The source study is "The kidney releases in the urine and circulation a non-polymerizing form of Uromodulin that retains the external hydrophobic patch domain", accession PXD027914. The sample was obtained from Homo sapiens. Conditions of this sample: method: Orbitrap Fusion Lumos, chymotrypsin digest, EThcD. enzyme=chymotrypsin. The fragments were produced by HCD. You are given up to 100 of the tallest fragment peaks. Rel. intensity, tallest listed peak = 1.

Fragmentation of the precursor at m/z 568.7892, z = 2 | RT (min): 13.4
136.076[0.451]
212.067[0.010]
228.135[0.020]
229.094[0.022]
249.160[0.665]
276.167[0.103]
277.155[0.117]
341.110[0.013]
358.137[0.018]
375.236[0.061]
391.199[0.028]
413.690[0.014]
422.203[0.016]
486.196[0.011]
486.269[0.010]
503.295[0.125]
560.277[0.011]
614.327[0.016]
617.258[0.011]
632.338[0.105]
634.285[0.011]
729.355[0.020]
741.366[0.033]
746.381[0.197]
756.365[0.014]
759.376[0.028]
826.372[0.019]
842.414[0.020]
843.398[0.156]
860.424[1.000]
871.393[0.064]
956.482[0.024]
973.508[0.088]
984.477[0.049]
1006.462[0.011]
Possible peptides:
1) YINNEQVRT [high]
Calculated mass: 1135.5622 Da | Precursor error: +1.5 ppm | Bonds covered: 7 of 8 | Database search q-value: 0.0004 | Neutral mass: 1135.564 Da | Peptide ends: one end was not made by the enzyme
Peaks accounted for:
y7	860.424
a2	249.160
Imm-Y	136.076
y6	746.381
b7-H2O	843.398
y4	503.295
b2	277.155
y5	632.338
y2	276.167
y8	973.508
y3	375.236
b3	391.199
y8-NH3	956.482
int. NN	229.094
y6-NH3	729.355
int. IN	228.135
y7-H2O	842.414
int. NNE	358.137
y7-NH3++	422.203
y5-H2O	614.327
int. NNEQ	486.196
precursor-NH3++	560.277
b5-NH3	617.258
b5	634.285
y4-NH3	486.269